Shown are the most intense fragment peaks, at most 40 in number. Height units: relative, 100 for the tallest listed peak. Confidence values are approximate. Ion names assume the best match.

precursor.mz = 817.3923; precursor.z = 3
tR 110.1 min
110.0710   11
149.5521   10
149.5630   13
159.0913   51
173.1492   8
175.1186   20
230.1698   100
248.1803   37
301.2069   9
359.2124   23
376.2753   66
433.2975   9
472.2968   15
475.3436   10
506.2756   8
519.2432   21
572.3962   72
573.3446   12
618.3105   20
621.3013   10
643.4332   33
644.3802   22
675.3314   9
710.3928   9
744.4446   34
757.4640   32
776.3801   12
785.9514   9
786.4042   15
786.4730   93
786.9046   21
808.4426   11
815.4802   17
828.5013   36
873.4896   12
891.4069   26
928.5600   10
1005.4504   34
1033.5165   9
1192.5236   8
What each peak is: W immonium 159.0913, tag ion 230.1698, y(1) 376.2753, y(2) 475.3436, b(2) 519.2432, y(3) 572.3962, b(3) 618.3105, y(4) 643.4332, b(4) 675.3314, b(5) 776.3801, b(6) 891.4069, b(7) 1005.4504
Putative peptide: [TMT6plex]-C[Carbamidomethyl]EVGTDNWVQC[Carbamidomethyl]NDAPVK[TMT6plex]
Est. probability: 90%
Mods: a TMT 6/10/11-plex tag on the N-terminus, carbamidomethylation on C1, carbamidomethylation on C11 and a TMT 6/10/11-plex tag on K17
Error: -9.0 ppm
Matched intensity: 46%
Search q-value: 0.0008
Observed mass: 2449.155 Da
Order taken from the database: C1-E2, W8-D13

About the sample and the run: The material is from Sus scrofa domesticus. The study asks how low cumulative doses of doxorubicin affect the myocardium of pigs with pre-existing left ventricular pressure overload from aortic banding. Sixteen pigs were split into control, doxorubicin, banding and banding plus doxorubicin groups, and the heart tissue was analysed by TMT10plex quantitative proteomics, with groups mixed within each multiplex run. Experimental condition: strain: Large White; material: myocardial tissue. Digestion was done with trypsin. Instrument and fragmentation method: Orbitrap Fusion, HCD.